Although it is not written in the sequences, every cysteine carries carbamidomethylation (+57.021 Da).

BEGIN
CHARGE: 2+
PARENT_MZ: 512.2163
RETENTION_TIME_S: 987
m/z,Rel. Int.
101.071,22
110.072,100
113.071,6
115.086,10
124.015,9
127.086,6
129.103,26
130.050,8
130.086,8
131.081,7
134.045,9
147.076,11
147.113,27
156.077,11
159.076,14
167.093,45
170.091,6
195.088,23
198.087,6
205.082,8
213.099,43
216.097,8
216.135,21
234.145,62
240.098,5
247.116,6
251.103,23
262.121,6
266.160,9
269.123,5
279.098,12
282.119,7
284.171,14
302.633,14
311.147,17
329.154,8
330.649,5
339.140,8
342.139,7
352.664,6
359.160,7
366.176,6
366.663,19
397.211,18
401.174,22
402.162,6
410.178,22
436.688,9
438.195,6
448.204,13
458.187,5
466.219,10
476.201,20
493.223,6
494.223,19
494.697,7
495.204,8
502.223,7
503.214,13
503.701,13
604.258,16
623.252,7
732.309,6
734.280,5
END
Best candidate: HGSGHQQSAD
Confidence in the match: firm, 99%
Error: +1.4 ppm
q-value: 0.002
Source protein: Filaggrin (FLG, P20930)
Residues: 384-393
Organism: Homo sapiens
Specificity: one end was not made by the enzyme
Interpreted peaks: H immonium = 110.072, a2+ = 167.093, b2+ = 195.088, b8-H2O++ = 401.174, b8++ = 410.178, Q immonium = 101.071, b5+ = 476.201, b7++ = 366.663, a4+ = 311.147, b6+ = 604.258, b6++ = 302.633, parent-NH3++ = 503.701, parent-H2O++ = 503.214, a5+ = 448.204, b9-H2O++ = 436.688, y1+ = 134.045, b4+ = 339.140, y2+ = 205.082, b3+ = 282.119, y4-H2O+ = 402.162, b7+ = 732.309, b5-H2O+ = 458.187

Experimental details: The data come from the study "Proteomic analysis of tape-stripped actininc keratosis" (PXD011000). Source organism: Homo sapiens. The protease used was trypsin. How were the spectra acquired? On Q Exactive, using HCD.